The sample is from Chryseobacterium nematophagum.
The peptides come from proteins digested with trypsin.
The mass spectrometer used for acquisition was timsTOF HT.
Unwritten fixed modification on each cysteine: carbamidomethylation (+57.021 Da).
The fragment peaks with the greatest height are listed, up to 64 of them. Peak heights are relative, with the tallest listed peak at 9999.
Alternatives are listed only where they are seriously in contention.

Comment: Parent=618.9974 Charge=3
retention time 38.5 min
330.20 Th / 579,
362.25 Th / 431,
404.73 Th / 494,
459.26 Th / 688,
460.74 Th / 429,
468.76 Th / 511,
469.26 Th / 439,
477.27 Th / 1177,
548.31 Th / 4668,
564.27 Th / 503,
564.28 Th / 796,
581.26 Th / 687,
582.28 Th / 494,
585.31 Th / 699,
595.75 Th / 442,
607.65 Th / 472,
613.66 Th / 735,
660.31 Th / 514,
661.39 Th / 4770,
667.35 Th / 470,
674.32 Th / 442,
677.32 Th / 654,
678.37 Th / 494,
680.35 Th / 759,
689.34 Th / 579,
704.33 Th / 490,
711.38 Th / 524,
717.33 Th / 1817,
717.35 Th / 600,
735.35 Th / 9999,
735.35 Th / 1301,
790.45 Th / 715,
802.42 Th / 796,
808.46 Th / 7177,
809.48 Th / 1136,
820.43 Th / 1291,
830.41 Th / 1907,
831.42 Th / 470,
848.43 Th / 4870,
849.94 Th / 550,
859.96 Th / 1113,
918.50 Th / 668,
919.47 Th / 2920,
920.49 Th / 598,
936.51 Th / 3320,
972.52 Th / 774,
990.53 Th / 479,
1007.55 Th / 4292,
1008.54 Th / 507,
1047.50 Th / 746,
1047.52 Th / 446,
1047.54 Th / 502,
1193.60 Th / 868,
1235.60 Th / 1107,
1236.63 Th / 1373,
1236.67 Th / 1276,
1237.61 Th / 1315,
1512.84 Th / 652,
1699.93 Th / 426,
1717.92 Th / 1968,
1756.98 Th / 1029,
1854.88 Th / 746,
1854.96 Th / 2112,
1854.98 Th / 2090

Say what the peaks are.
477.27 (y(4)+), 548.31 (y(5)+ +A), 661.39 (y(6)+ +I), 808.46 (y(7)+ +F), 404.73 (y(7)++), 936.51 (y(8)+ +Q), 468.76 (y(8)++), 1007.55 (y(9)+ +A), 1717.92 (y(16)+), 564.28 (b(5)+), 735.35 (b(7)+ +NG), 848.43 (b(8)+ +L), 919.47 (b(9)+ +A), 1047.52 (b(10)+ +Q), 459.26 (y(4)-H2O+), 790.45 (y(7)-H2O+), 918.50 (y(8)-H2O+), 990.53 (y(9)-NH3+), 802.42 (y(15)-NH3++), 330.20 (b(3)-H2O+), 660.31 (b(6)-H2O+), 717.33 (b(7)-H2O+), 830.41 (b(8)-H2O+), 820.43 (a(8)+), 1854.98 (precursor+)

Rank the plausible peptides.
HPLTDNGLAQFIADSKK - almost certain, 99%

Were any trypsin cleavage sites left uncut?
Missed after K16; count 1.

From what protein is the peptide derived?
Probable transaldolase (fsa, A0A3M7L8T4), residues 199 to 215.

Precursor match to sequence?
Using the theoretical m/z of 618.9951, one obtains an error of +3.7 ppm.